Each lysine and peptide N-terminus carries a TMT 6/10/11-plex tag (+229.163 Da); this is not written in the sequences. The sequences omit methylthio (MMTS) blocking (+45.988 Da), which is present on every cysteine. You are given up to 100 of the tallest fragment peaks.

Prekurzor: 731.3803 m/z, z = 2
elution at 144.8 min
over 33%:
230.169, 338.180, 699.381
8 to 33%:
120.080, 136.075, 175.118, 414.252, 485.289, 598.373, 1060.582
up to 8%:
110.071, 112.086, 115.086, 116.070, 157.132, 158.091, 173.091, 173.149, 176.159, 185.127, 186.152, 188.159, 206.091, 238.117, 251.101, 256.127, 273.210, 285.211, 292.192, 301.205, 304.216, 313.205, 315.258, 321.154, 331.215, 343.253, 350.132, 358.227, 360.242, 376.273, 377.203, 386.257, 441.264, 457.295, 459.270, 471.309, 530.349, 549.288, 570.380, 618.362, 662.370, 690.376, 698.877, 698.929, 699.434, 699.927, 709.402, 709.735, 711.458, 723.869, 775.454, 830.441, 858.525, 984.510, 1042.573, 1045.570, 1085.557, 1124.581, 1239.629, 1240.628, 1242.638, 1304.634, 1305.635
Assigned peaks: 175.118 y1 +R | 338.180 y2 +Y | 984.510 y8 | 1085.557 y9 +T | 377.203 b1 +M[Oxidation] | 549.288 b3 +TA | 662.370 b4 +I | 775.454 b5 +I | 1124.581 b8 +FSD | 158.091 y1-NH3 | 321.154 y2-NH3 | 414.252 b2-CH4SO | 485.289 b3-CH4SO | 598.373 b4-CH4SO | 711.458 b5-CH4SO | 858.525 b6-CH4SO | 1060.582 b8-CH4SO | 699.381 precursor-CH4SO++ | 350.132 int FSD | 112.086 imm(R-NH3) | 120.080 imm(F) | 136.075 imm(Y) | 230.169 intact tag
Ranked matches:
#1 M[Oxidation]TAIIFSDYR, probability 99%
Mods: oxidation on M1; Formula: C63[13C]4H105N14[15N]O19S; Monoisotopic mass: 1460.7536 Da; Mass error: -5.2 ppm; Share of listed intensity explained: 74%; Bond coverage: 7 of 9; Residues the ladder does not order: F6-D8

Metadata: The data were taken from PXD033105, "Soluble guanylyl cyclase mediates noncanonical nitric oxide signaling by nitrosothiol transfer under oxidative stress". The study covers Mus musculus and Rattus norvegicus. Proteolysis was carried out with trypsin. The instrument used was Q Exactive HF.